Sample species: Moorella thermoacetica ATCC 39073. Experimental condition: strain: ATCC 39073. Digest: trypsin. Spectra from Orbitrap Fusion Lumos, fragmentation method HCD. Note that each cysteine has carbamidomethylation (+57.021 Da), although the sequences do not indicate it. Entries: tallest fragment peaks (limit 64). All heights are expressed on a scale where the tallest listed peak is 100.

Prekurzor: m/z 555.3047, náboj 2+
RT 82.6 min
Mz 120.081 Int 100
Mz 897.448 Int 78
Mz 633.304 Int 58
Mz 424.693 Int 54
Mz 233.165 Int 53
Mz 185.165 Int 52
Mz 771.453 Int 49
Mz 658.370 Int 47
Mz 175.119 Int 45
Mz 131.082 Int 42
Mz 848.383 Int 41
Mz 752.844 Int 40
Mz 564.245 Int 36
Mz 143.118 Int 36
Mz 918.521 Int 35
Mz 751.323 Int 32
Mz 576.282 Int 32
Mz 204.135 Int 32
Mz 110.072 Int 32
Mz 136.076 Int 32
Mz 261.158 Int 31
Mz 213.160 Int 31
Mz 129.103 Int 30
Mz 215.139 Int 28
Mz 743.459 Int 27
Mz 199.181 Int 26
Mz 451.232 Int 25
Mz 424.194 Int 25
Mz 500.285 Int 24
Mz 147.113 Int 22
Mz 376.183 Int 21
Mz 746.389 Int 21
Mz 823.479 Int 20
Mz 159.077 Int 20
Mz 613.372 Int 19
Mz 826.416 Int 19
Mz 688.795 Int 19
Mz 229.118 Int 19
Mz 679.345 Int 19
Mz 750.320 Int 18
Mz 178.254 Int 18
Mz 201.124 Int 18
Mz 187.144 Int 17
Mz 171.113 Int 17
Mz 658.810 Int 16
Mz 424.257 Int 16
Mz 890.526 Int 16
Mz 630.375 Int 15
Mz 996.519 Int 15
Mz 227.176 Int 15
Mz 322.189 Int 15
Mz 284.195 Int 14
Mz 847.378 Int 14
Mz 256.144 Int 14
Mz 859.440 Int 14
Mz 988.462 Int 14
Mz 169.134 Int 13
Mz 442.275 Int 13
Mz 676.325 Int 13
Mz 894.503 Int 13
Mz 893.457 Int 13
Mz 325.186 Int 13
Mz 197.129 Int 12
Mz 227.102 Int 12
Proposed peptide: IVAFIN[+0.9840]EFR (confidence 98%)
Mods: deamidation on N6
Chemical formula: C53H80N12O14
Monoisotopic mass: 1108.5917 Da
Error: +2.8 ppm
Intensity explained: 24%
Backbone bonds with an ion: 7 of 8
Measured neutral mass: 1108.595 Da
Order taken from the database: I5-N6
Matched peaks: Imm-F 120.08; y(1) 175.12; a(2) 185.17; b(2) 213.16; b(3) 284.20; y(2) 322.19; y(3) 451.23; y(5) 679.35; y(6) 826.42; y(7) 897.45; y(8) 996.52